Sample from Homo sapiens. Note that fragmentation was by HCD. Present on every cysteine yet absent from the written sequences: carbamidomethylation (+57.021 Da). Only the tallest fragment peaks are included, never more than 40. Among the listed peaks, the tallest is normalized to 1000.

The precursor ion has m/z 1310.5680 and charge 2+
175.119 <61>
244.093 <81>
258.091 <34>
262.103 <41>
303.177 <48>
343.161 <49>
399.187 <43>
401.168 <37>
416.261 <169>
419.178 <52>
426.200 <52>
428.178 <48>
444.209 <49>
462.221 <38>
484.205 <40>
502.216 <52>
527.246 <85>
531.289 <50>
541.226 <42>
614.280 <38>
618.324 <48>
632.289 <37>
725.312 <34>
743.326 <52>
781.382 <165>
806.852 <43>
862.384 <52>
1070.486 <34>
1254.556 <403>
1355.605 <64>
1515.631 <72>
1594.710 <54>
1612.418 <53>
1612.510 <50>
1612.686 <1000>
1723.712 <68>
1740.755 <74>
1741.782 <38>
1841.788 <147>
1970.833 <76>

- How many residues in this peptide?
  It contains 24 residues.

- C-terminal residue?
  That is arginine (R).

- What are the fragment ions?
  - 175.12: y1
- 303.18: y2
- 416.26: y3
- 531.29: y4
- 618.32: y5
- 781.38: y6
- 1254.56: y11
- 1355.61: y12
- 1515.63: y13
- 1612.69: y14
- 806.85: y14²⁺
- 1740.76: y15
- 1841.79: y16
- 1970.83: y17
- 262.10: b3
- 462.22: b5
- 1723.71: y15-NH3
- 244.09: b3-H2O
- 343.16: b4-H2O
- 444.21: b5-H2O
- 632.29: b7-H2O
- 862.38: b9-H2O
- 258.09: internal PC
- 419.18: internal TTSE

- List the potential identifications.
  SSSVTTSETQPCTPSSSDYSDLQR (99%)

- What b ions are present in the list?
  b3 and b5.

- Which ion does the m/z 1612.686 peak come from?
  m/z 1612.686 is assigned as y14, that is, the last 14 residues (PCTPSSSDYSDLQR), charge 1+.